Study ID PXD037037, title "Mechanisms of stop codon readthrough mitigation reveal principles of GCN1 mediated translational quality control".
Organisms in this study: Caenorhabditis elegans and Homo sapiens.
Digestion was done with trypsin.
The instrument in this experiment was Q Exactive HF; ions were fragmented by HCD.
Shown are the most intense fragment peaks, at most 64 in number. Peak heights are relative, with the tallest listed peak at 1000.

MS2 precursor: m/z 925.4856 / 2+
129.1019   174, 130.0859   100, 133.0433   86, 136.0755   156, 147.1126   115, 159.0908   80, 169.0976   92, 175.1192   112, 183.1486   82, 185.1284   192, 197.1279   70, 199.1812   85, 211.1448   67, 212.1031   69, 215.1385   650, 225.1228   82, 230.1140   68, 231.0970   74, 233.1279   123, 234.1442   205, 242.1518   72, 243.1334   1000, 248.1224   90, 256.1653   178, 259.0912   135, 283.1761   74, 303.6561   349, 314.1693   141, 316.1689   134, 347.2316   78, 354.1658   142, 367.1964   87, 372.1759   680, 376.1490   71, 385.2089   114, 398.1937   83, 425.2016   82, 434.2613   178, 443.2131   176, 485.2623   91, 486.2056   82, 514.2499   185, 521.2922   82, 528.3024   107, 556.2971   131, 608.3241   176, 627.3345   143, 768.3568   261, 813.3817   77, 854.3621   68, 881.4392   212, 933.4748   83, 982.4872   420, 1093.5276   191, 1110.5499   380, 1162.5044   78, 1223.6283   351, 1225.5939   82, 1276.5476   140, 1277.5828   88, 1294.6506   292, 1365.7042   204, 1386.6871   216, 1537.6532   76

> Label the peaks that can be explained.
147.11 y1 +K | 234.14 y2 +S | 347.23 y3 +I | 434.26 y4 +S | 521.29 y5 +S | 608.32 y6 +S | 768.36 y7 +C(+57.02) | 881.44 y8 +L | 982.49 y9 +T | 1110.55 y10 +Q | 1223.63 y11 +L | 1365.70 y13 +AA | 243.13 b2 +LE | 372.18 b3 +E | 485.26 b4 +L | 556.30 b5 +A | 627.33 b6 +A | 129.10 y1-H2O | 130.09 y1-NH3 | 1093.53 y10-NH3 | 225.12 b2-H2O | 354.17 b3-H2O | 215.14 a2 | 528.30 a5 | 185.13 int. LA | 212.10 int. QT-H2O | 230.11 int. QT | 231.10 int. EE-CO | 242.15 int. LQ | 256.17 int. LAA | 259.09 int. EE | 314.17 int. ELA | 385.21 int. ELAA | 443.21 int. EELA | 133.04 Imm-C(cam)

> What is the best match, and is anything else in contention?
1. LEELAALQTLC(+57.02)SSSISK	90%

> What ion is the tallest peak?
m/z 243.1334: b2, the first 2 residues (LE), charge 1+.

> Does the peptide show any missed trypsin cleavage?
None were missed.

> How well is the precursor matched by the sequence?
The calculated m/z is 925.4824, so the error is +3.4 ppm.

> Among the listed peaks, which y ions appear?
y1, y2, y3, y4, y5, y6, y7, y8, y9, y10, y11 and y13.